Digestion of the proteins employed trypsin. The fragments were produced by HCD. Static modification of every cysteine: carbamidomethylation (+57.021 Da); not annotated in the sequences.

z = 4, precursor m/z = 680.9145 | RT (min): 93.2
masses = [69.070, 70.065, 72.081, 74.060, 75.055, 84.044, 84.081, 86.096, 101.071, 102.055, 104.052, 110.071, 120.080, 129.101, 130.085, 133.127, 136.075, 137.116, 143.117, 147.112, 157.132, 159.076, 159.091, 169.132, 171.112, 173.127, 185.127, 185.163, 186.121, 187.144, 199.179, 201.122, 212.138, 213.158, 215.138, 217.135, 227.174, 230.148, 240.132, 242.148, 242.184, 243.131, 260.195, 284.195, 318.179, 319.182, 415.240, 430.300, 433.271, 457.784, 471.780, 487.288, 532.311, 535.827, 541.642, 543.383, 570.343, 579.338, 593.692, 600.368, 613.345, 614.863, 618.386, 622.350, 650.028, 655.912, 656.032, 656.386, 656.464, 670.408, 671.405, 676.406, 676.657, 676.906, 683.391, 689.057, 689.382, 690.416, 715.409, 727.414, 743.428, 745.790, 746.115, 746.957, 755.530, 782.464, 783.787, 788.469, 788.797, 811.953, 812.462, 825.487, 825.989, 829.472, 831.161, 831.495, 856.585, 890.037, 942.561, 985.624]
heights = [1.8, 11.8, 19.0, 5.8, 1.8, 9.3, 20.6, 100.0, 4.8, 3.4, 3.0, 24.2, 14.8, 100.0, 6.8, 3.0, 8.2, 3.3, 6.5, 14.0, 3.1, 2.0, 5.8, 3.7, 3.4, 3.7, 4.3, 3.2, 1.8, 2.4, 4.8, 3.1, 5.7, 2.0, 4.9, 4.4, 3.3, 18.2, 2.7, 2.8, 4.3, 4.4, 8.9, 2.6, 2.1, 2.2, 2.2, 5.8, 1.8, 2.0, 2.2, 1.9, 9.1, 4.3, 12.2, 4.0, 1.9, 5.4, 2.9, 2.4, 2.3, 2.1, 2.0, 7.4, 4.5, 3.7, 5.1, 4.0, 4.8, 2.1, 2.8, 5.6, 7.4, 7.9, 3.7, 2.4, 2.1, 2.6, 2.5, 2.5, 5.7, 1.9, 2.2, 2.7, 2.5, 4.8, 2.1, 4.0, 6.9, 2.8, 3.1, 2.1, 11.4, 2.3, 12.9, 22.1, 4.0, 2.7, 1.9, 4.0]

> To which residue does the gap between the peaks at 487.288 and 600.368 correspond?
For a gap of 113.080, the match is leucine or isoleucine (L/I), with residue mass 113.084.

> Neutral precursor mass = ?
M = (m/z − 1.00728) × 4 = 2719.629 Da.

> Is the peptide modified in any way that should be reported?
Modifications to report: none.

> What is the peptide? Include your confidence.
- TKKELASALKSALSGHLETVILGLLK [99%]

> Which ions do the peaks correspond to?
y1	147.11
y1²⁺	74.06
y2	260.20
y3²⁺	187.14
y4	430.30
y5	543.38
y6	656.46
y7	755.53
y8	856.59
y9	985.62
y11²⁺	618.39
y13²⁺	690.42
y14²⁺	746.96
y15²⁺	782.46
y16²⁺	825.99
y17²⁺	890.04
y17³⁺	593.69
y23³⁺	788.47
y24³⁺	831.16
b2	230.15
b4	487.29
b5	600.37
b6	671.41
b8	829.47
b8²⁺	415.24
b9	942.56
b9²⁺	471.78
b10²⁺	535.83
b11²⁺	579.34
b12²⁺	614.86
b15²⁺	743.43
b16²⁺	811.95
b16³⁺	541.64
b18³⁺	622.35
b19³⁺	656.03
b20³⁺	689.06
y1-H2O	129.10
y1-NH3	130.09
y2-H2O	242.18
b2-H2O	212.14
b3-NH3²⁺	171.11
b11-H2O²⁺	570.34
precursor-H2O⁴⁺	676.41
precursor-NH3⁴⁺	676.66
internal LA-CO	157.13
internal AS	159.08
internal LS-CO	173.13
internal LA	185.13
internal VI-CO	185.16
internal IL-CO	199.18
internal LS	201.12
internal VI	213.16
internal EL-CO	215.14
internal IL	227.17
internal EL	243.13
internal ILG	284.20
immonium V	72.08
immonium E-H2O	84.04
immonium K-NH3	84.08
immonium L/I	86.10
immonium E	102.06
immonium H	110.07
precursor-NH3⁴⁺+i	676.91
y23³⁺+i	788.80
y24³⁺+i	831.50